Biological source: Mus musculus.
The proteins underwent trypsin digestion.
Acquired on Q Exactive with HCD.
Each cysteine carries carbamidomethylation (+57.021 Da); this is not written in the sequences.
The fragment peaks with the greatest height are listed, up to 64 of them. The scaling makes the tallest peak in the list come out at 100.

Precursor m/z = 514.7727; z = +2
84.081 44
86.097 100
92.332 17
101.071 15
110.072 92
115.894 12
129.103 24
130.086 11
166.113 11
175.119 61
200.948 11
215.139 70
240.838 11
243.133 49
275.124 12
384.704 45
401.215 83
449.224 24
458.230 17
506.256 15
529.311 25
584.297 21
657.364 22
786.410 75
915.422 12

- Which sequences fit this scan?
  LEEQKPER
Reliability: 99%

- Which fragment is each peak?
  84.081 imm(K-NH3) | 86.097 imm(L/I) | 101.071 imm(Q) | 175.119 y1 | 215.139 a2 | 243.133 b2 | 384.704 y6-H2O++ | 401.215 y3 | 449.224 y7-H2O++ | 458.230 y7++ | 506.256 precursor-NH3++ | 529.311 y4 | 657.364 y5 | 786.410 y6

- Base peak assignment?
  The ion observed at m/z 86.097 is imm(L/I). It represents the immonium ion of leucine or isoleucine.